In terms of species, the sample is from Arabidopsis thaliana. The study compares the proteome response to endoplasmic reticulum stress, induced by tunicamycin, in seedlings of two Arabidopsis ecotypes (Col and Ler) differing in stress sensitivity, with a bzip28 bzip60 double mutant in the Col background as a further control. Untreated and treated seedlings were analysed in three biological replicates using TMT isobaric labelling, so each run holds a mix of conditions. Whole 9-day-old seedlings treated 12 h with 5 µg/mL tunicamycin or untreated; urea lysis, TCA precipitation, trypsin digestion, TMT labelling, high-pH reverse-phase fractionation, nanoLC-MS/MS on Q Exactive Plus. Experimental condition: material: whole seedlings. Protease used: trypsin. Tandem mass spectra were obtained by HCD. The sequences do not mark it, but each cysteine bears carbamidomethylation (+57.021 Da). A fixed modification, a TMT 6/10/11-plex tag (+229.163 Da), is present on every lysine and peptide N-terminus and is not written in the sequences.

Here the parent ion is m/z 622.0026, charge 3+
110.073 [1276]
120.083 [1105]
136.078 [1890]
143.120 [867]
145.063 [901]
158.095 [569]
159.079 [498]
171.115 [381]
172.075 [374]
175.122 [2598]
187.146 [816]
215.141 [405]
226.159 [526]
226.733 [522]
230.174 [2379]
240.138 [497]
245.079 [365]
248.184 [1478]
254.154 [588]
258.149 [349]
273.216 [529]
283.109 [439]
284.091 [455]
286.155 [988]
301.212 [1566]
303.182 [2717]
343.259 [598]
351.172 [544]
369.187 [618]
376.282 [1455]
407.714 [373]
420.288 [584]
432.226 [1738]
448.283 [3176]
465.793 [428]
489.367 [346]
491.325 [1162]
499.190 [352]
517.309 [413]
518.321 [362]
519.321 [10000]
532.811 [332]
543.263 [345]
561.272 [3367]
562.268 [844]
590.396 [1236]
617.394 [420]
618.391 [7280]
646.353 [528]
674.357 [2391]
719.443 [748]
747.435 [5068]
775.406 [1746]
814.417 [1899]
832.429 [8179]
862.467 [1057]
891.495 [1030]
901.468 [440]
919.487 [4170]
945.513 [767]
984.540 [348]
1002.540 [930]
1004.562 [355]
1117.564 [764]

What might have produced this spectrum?
AFAVEN[+0.9840]GIGTIEEQR
Match confidence: high, 99%

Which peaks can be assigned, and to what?
Imm-F 120.08 | int. AV-CO 143.12 | y1-NH3+ 158.10 | int. GT 159.08 | int. AV 171.12 | y1+ 175.12 | int. TI-CO 187.15 | int. TI 215.14 | cleaved tag 230.17 | int. EN[+0.9840] 245.08 | a1+ 273.22 | y2-NH3+ 286.16 | b1+ 301.21 | y2+ 303.18 | y7-H2O++ 407.71 | a2+ 420.29 | y3+ 432.23 | b2+ 448.28 | a3+ 491.33 | b3+ 519.32 | y4-H2O+ 543.26 | y4+ 561.27 | y4+ iso1 562.27 | a4+ 590.40 | b4+ 618.39 | y5+ 674.36 | a5+ 719.44 | b5+ 747.44 | y6+ 775.41 | y7-H2O+ 814.42 | y7+ 832.43 | b6+ 862.47 | a7+ 891.50 | b7-H2O+ 901.47 | b7+ 919.49 | y8+ 945.51 | y9+ 1002.54 | y10+ 1117.56

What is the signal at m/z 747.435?
The peak at m/z 747.435 is the ion b5+, which here means the first 5 residues (AFAVE), charge 1+.

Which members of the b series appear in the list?
b1, b2, b3, b4, b5, b6 and b7.

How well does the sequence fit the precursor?
Theoretical m/z 621.9932; mass error +15.2 ppm.